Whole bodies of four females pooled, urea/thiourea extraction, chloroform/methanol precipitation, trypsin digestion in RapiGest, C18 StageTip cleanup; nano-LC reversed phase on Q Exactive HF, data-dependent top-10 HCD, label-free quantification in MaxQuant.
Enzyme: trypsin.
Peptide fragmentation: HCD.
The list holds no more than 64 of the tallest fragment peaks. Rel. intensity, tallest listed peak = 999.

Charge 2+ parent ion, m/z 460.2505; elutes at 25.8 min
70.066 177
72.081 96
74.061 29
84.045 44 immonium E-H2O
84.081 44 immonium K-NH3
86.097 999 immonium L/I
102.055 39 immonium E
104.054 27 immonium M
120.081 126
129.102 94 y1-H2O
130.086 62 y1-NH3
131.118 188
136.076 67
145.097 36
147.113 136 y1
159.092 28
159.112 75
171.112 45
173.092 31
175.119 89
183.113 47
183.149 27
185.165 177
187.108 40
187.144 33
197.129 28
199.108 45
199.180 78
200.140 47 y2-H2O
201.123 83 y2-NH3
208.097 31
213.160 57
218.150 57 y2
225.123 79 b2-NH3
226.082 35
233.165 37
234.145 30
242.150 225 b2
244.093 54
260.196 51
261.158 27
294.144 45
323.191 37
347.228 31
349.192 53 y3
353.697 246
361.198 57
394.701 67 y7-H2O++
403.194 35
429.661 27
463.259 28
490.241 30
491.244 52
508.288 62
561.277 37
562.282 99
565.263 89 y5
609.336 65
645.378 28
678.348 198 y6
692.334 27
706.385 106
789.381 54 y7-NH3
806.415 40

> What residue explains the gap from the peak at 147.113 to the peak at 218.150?
Difference 71.037, in line with alanine (A) (residue mass 71.037).

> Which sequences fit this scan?
LQLSEMAK
Estimated confidence: 99%

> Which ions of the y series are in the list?
y1, y2, y3, y5 and y6.

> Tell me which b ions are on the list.
b2.

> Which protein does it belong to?
EF-hand domain-containing protein (PSYICH_LOCUS15127, A0A9P0D7R5), residues 197 to 204.

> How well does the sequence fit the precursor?
From the calculated m/z, 460.2495, an error of +2.2 ppm follows.